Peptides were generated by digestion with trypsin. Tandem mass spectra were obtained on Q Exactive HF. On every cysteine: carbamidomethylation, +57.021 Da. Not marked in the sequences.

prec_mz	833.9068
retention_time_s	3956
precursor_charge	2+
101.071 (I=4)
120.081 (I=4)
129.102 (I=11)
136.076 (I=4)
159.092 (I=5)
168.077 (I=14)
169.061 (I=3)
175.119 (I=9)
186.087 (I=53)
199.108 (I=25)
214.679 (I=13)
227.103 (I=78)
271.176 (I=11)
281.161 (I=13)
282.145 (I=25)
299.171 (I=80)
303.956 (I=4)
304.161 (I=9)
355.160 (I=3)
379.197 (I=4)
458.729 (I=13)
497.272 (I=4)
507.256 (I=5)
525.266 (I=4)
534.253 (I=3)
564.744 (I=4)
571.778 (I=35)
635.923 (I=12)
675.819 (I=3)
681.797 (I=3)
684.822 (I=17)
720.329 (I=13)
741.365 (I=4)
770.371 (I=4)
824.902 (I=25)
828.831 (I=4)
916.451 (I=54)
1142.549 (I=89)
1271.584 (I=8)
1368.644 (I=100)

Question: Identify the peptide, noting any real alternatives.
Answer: QGLPEPEPVWTEER
Certainty: very strong, 99%
Close rivals: none close

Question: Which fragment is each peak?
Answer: y1 +R at 175.119 | y2 +E at 304.161 | y4 +TE at 534.253 | y5 +W at 720.329 | y7 +PV at 916.451 | y7++ at 458.729 | y9 +PE at 1142.549 | y9++ at 571.778 | y10 +E at 1271.584 | y11 +P at 1368.644 | y11++ at 684.822 | y12++ +L at 741.365 | b2 +QG at 186.087 | b3 +L at 299.171 | b5 +PE at 525.266 | y11-H2O++ at 675.819 | b2-H2O at 168.077 | b2-NH3 at 169.061 | b3-H2O at 281.161 | b3-NH3 at 282.145 | b4-NH3 at 379.197 | b5-H2O at 507.256 | a1 at 101.071 | a3 at 271.176 | a5 at 497.272 | precursor-H2O++ at 824.902 | internal-PE-CO at 199.108 | internal-PE at 227.103 | Imm-W at 159.092

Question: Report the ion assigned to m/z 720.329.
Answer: The ion y5 gives the peak at m/z 720.329; it corresponds to the last 5 residues (WTEER), charge 1+.

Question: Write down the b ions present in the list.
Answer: b2, b3 and b5.

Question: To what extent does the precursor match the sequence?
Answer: Referenced to the computed m/z of 833.9072, the error is -0.5 ppm.